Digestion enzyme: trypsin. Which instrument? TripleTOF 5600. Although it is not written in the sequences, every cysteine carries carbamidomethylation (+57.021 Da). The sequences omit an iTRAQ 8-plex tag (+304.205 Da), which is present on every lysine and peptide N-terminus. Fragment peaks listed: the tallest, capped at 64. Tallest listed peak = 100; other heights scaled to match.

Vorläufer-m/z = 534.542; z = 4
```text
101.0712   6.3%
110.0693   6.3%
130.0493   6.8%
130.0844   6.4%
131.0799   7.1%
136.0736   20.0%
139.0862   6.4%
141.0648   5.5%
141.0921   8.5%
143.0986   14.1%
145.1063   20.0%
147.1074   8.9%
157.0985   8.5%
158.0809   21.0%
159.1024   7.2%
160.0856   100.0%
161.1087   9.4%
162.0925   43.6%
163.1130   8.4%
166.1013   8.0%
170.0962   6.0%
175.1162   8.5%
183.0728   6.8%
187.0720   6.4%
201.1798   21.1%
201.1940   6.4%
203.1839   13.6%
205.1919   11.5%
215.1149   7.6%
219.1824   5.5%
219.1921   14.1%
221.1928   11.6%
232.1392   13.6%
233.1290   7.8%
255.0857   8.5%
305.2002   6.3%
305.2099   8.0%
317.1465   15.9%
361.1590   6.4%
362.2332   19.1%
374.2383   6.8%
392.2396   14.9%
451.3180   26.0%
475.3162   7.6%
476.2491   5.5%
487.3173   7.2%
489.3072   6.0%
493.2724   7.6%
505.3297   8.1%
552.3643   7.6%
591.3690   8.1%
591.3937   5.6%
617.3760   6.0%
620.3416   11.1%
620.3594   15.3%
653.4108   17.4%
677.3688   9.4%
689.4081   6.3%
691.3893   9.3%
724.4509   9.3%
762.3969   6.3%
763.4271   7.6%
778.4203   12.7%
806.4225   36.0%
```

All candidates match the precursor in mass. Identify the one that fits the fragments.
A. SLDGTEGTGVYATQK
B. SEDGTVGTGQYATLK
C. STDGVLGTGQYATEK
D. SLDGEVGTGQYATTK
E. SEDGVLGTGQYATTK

D: SLDGEVGTGQYATTK. Matching b and y ions: 6 for A, 2 for B, 2 for C, 9 for D and 5 for E.

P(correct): 0.99
Explained peaks: Imm-Q (101.07); Imm-Y (136.07); tag ion (305.21); b1 (392.24); y1 (451.32); b2-H2O (487.32); b2 (505.33); y2 (552.36); b3 (620.36); y3 (653.41); b4 (677.37); y4 (724.45); a5 (778.42); b5 (806.42)